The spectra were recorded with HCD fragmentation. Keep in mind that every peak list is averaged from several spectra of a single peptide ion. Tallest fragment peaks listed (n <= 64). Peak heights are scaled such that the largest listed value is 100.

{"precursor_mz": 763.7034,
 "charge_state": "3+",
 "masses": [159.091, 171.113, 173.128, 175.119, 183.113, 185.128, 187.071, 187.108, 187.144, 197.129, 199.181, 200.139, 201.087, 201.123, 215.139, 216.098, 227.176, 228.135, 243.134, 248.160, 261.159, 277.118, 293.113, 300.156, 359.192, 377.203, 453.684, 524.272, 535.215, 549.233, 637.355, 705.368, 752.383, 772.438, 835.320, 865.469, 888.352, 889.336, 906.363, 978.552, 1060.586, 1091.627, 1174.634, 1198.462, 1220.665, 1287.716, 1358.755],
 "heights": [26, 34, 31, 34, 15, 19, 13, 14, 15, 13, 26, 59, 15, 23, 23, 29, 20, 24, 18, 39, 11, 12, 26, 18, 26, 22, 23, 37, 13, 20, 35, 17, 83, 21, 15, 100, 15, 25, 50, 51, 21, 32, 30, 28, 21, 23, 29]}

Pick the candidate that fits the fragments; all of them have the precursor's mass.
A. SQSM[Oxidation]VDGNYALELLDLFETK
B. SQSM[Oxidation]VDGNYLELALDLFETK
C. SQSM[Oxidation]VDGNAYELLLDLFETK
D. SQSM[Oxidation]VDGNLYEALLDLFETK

The answer is C, SQSM[Oxidation]VDGNAYELLLDLFETK. A count of matched b and y ions gives 11 for A, 9 for B, 13 for C and 10 for D.

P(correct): 99%
Explained peaks: 248.160: y2; 377.203: y3; 524.272: y4; 637.355: y5; 752.383: y6; 865.469: y7; 978.552: y8; 1091.627: y9; 216.098: b2; 549.233: b5; 835.320: b8; 906.363: b9; 1198.462: b11; 359.192: y3-H2O; 888.352: b9-H2O; 889.336: b9-NH3; 199.181: internal-LL-CO; 215.139: internal-EL-CO; 227.176: internal-LL; 243.134: internal-EL; 261.159: internal-LF; 277.118: internal-FE; 293.113: internal-YE